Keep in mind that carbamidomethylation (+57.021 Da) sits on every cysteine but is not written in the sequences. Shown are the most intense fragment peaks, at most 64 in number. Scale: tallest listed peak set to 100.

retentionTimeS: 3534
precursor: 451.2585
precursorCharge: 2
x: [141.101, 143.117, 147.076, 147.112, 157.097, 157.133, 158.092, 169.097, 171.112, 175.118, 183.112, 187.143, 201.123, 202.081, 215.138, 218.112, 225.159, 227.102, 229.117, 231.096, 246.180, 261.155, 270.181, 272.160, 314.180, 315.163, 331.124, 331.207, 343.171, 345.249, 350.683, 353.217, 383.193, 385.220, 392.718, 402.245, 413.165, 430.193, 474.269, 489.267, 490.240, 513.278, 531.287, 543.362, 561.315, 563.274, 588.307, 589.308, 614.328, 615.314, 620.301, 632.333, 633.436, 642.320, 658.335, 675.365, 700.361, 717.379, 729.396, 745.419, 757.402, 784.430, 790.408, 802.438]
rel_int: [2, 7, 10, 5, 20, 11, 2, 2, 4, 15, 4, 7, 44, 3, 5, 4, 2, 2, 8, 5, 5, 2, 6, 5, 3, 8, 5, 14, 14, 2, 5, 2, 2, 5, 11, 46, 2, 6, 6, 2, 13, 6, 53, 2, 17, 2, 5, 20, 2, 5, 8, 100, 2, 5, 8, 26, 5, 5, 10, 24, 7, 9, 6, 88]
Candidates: {"VGLTEAGVR": "low", "VGITEAGVR": "low"}
The I/L forms fit the peaks equally well.
Precursor neutral mass: 900.502 Da
Ions assigned for the leading candidate:
- y1, 175.118
- y3, 331.207
- y4, 402.245
- y5, 531.287
- y6, 632.333
- y7, 745.419
- y8, 802.438
- b2, 157.097
- b3, 270.181
- y1-NH3, 158.092
- y3-NH3, 314.180
- y4-NH3, 385.220
- y5-H2O, 513.278
- y6-H2O, 614.328
- y6-NH3, 615.314
- y8-H2O, 784.430
- y8-H2O^2, 392.718
- b4-H2O, 353.217
- internal-GL-CO, 143.117
- internal-GL, 171.112
- internal-LT-CO, 187.143
- internal-LT, 215.138
- internal-TE, 231.096
- internal-GLT, 272.160

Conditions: The sample: organism: Bdellovibrio bacteriovorus; material: cells; extract: whole cell extract; method: Q Exactive, HCD, 120 min gradient. Digestion of the proteins employed trypsin. MS2 fragmentation method: HCD.